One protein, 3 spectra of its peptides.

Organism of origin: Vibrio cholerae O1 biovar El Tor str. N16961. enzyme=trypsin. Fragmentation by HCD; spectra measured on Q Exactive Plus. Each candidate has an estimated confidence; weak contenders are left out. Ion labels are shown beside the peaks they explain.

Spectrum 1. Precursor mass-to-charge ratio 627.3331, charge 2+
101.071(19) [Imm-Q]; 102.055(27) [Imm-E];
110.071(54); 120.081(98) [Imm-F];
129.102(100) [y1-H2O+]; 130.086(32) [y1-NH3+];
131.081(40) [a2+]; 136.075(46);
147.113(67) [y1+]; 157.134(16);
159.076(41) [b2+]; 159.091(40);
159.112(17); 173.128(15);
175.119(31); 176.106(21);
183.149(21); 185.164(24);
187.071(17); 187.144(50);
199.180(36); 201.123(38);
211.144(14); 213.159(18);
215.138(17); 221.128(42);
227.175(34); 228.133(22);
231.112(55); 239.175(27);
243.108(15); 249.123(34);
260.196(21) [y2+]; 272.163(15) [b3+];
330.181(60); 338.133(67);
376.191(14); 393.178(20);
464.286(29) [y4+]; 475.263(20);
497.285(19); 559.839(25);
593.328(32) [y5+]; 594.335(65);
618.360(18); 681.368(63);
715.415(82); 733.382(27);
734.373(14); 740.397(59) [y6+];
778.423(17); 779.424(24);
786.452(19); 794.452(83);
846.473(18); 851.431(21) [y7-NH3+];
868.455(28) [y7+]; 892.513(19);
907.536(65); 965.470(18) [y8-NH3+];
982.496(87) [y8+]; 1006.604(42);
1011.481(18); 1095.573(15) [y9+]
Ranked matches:
1. SAINQFEGFIK - very strong

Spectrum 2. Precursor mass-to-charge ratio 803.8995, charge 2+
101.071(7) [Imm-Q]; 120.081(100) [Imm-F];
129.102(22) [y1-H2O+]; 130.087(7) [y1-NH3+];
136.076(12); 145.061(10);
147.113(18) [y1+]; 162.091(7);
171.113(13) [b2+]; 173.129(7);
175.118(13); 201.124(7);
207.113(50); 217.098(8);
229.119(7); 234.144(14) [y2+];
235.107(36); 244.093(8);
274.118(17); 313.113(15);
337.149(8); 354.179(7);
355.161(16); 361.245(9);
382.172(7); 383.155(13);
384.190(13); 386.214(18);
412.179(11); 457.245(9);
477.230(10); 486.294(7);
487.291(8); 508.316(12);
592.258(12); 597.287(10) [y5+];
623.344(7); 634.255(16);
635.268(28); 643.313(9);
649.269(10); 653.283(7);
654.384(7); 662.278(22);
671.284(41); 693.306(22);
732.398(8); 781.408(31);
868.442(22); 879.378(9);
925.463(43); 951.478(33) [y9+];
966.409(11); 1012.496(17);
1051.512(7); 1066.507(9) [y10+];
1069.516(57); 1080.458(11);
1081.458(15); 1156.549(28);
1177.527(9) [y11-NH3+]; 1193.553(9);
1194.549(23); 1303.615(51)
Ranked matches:
1. VALEQDPTGVSFESK - very strong

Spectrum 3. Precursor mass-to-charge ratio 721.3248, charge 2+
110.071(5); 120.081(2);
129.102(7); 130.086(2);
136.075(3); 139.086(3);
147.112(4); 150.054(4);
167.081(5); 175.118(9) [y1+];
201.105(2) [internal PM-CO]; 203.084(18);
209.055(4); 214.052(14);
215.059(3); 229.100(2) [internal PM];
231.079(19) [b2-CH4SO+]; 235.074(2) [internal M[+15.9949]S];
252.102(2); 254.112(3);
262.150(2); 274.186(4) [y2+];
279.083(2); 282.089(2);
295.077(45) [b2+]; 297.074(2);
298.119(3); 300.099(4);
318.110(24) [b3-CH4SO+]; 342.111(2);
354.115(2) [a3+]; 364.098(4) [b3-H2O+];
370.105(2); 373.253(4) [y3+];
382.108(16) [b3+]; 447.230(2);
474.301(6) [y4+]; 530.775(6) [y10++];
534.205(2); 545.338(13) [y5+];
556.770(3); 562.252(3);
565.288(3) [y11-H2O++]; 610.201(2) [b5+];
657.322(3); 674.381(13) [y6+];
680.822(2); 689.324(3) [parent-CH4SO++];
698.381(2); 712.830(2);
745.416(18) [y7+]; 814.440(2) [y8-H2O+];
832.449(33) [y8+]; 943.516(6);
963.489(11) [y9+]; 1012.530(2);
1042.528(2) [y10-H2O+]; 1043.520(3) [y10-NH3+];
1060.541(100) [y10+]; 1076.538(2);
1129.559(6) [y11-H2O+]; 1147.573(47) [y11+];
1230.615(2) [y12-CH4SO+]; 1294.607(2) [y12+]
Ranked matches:
1. M[+15.9949]M[+15.9949]SPMSAEATVVR - very strong

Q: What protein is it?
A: Lon protease (lon, Q9KQS8).

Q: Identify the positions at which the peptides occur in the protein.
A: SAINQFEGFIK (132-142), MMSPMSAEATVVR (279-291), VALEQDPTGVSFESK (768-782).

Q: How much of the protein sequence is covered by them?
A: 39 of its 786 residues (5%).